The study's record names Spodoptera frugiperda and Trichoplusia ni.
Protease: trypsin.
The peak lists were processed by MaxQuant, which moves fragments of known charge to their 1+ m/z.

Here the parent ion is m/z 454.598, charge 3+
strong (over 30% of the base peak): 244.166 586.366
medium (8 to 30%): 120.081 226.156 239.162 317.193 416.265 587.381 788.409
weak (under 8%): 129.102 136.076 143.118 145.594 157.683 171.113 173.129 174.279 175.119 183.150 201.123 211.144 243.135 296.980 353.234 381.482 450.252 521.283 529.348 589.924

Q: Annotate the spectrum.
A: 175.119 -> y1 | 317.193 -> y3 | 416.265 -> y4 | 529.348 -> y5 | 586.366 -> y6 | 171.113 -> b2 | 143.118 -> a2 | 136.076 -> Imm-Y

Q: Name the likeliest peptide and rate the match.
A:
1) VASLEYLGLVAAR (0.99)